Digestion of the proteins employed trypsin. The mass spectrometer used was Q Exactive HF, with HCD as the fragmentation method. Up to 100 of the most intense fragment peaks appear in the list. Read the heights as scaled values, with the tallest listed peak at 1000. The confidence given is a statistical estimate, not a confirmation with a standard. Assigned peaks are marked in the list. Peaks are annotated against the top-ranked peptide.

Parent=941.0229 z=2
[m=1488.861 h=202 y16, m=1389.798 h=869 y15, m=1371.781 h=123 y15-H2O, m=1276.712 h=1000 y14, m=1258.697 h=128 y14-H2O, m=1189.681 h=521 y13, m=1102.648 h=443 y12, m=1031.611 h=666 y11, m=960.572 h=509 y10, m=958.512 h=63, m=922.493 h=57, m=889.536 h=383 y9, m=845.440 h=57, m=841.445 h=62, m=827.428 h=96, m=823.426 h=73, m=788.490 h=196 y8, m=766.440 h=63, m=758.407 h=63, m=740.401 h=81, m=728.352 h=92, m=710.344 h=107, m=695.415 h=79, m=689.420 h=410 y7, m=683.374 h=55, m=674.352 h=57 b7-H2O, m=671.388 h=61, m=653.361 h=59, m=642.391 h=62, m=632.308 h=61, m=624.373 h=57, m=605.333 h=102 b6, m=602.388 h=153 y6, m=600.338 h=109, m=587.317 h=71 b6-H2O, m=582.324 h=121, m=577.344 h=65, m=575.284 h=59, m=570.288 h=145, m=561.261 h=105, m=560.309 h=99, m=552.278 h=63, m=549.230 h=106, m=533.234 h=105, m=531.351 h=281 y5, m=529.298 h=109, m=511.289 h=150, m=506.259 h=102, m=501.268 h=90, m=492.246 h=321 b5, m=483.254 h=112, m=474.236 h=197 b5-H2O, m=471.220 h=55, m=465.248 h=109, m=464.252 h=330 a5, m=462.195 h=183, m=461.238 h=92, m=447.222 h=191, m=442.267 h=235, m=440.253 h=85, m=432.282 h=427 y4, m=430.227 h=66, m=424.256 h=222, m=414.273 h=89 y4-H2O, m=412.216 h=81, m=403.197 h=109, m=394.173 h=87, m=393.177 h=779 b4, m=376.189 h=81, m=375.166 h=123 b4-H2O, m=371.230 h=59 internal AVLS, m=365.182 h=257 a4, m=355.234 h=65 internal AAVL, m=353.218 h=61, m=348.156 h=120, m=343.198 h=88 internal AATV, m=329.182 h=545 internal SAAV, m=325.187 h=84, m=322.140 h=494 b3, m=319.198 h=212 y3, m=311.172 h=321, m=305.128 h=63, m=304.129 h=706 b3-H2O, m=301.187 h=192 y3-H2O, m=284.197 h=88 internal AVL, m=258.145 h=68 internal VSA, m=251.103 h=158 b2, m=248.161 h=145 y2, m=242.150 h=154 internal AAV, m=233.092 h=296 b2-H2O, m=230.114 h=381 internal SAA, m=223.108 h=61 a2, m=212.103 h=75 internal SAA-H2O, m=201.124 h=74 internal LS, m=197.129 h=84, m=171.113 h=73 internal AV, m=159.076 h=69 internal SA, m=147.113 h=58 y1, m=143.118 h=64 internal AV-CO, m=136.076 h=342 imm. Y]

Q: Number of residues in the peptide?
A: 20 amino acid residues.

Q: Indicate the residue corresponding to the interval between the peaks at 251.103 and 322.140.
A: Here the gap is 71.037, a match for alanine (A) with its residue mass of 71.037.

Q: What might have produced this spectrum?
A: YSAAVLSSAAATVSAVLATK - near certain

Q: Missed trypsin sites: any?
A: There are none.

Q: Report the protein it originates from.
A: PDZ and LIM domain 5 (PDLIM5, A0A8D1KNL1), residues 273 to 292.

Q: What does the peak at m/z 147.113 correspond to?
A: The peak at m/z 147.113 belongs to y1, i.e. the last residue (K), charge 1+.